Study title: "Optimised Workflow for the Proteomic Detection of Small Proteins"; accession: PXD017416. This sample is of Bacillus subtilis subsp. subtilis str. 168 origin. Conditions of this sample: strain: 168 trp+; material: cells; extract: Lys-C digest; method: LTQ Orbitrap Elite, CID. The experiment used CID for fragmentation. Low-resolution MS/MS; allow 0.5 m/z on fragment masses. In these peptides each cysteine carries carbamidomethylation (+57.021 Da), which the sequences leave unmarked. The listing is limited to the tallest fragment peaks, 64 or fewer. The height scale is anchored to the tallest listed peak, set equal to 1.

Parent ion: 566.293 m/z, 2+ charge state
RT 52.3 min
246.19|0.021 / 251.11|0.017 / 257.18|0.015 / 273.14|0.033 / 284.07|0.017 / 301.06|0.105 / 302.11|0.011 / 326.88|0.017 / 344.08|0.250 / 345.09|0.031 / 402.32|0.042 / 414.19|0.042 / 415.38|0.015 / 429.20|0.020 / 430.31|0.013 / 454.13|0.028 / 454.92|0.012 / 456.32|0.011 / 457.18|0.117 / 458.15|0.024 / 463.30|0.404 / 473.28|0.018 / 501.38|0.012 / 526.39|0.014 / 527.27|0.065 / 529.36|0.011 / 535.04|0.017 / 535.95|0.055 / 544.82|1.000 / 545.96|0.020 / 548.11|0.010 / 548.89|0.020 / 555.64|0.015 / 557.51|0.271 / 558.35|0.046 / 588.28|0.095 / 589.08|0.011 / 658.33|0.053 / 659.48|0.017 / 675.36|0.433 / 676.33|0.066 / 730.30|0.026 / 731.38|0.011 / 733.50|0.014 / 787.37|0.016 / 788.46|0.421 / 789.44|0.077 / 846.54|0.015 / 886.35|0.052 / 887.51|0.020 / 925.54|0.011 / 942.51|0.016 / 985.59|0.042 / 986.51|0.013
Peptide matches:
1. [Carbamyl]-YHLSGEGVVK - 85%
Mods: carbamylation on the N-terminus; Molecular formula: C50H78N14O16; Monoisotopic mass: 1130.5720 Da; Share of listed intensity explained: 61%; Bonds covered: 8 of 9; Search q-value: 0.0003; Source protein: Enolase (eno, P37869); Residues: 256-265; Order not fixed by the main ion series: G7-V8
Explained peaks: y2 (246.19), y4 (402.32), y6 (588.28), y7 (675.36), y8 (788.46), y9++ (463.30), b2 (344.08), b3 (457.18), b5++ (301.06), b6 (730.30), b8 (886.35), b9 (985.59), y7-NH3 (658.33), a3 (429.20), precursor-H2O++ (557.51), b3 M+1 (458.15), y6 M+1 (589.08), y7-NH3 M+1 (659.48), y7 M+1 (676.33), b6 M+1 (731.38), y8 M+1 (789.44), b8 M+1 (887.51), b9 M+1 (986.51)